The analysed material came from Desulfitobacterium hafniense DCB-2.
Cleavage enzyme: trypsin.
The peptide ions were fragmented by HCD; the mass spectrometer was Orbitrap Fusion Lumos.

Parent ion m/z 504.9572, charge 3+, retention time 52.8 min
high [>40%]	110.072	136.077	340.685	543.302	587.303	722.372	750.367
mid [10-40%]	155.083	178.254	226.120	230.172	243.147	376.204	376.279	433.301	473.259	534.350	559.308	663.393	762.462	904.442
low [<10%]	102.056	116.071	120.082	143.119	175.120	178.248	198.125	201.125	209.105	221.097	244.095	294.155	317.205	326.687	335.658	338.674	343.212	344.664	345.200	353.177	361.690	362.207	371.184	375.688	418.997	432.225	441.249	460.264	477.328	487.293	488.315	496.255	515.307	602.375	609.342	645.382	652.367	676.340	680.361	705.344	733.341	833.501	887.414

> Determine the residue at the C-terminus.
K = lysine.

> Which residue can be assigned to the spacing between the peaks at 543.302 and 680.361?
The match is histidine (H): gap 137.059, residue mass 137.059.

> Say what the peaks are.
immonium E = 102.056, immonium H = 110.072, intact tag = 230.172, b1 = 317.205, b4^2 = 340.685, b5^2 = 376.204, y1 = 376.279, y2 = 433.301, a3 = 515.307, y3 = 534.350, b3 = 543.302, y4-H2O = 645.382, a4 = 652.367, y4 = 663.393, b4 = 680.361, y5 = 762.462, y6 = 833.501

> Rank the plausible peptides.
(tmt)-SPEHAVETGK(tmt) [very high]

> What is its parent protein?
Radical SAM domain protein (Dhaf_2654, B8FW68), residues 178 to 187.

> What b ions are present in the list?
b1, b3, b4 and b5.

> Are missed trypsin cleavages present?
No site was missed.

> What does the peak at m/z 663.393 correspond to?
m/z 663.393 is labelled y4, which refers to the last 4 residues (ETGK), charge 1+.